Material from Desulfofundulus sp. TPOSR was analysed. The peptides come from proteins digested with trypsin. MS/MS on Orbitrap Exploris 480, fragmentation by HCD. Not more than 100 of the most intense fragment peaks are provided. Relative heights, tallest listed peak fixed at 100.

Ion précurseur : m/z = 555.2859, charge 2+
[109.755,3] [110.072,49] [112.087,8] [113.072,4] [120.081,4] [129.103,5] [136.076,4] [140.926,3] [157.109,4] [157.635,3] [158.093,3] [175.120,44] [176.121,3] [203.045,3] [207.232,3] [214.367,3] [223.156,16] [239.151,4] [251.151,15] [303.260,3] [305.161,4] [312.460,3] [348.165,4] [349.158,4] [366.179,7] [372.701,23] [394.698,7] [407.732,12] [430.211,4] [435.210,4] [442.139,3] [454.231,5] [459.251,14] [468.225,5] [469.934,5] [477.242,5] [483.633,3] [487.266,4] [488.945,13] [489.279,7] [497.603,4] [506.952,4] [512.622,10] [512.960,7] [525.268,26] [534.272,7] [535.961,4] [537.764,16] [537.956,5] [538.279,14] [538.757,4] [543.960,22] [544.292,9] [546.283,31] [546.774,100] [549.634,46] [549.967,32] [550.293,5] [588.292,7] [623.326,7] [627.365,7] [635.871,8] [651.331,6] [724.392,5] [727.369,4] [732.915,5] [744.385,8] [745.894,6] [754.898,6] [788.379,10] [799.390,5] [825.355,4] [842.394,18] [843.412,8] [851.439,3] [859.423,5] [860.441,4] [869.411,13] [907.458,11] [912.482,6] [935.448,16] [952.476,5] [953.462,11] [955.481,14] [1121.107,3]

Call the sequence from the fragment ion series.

For precursor m/z 555.2859 and charge 2+: neutral mass 1108.557 Da.

y ions in order from the C-terminus, measured from water plus a proton (19.018):
y1 175.120: +156.102 = R
y3 459.251: +284.131 = a mass that would fit F + H
y4 588.292: +129.041 = E
y5 744.385: +156.093 = R
y6 859.423: +115.038 = D
From the end of the y ladder to the whole peptide (MH+): 250.14 = a mass that would fit H + L/I

Series: b; read from: N-terminus; start: a proton (1.007):
b2 251.151: +250.144 = a mass that would fit H + L/I
b3 366.179: +115.028 = D
b5 651.331: +285.152 = a mass that would fit E + R, or V + W
b6 788.379: +137.048 = H
b7 935.448: +147.069 = F
From: last b ion; to: whole peptide (MH+ - H2O); difference: 156.11 = R

That gives (250.144 Da)DREHFR; these steps do not settle the rest.

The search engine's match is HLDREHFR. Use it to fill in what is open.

250.144 Da is HL, whose residues add up to 250.143.
Peptide mass: 1108.553 Da (calculated).

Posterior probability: 99%
Explained peaks:
- y1, 175.120
- y3, 459.251
- y4, 588.292
- y5, 744.385
- y5(2+), 372.701
- y6, 859.423
- y6(2+), 430.211
- b2, 251.151
- b3, 366.179
- b5, 651.331
- b6, 788.379
- b6(2+), 394.698
- b7, 935.448
- b7(2+), 468.225
- y1-H2O, 157.109
- y1-NH3, 158.093
- y2-NH3, 305.161
- y5-NH3, 727.369
- y6-NH3, 842.394
- y7-NH3, 955.481
- b3-H2O, 348.165
- a2, 223.156
- a5, 623.326
- a7, 907.458
- p-H2O(2+), 546.283
- p-NH3(2+), 546.774
- Imm-H, 110.072
- Imm-R-NH3, 112.087
- Imm-F, 120.081
- y1 M+1, 176.121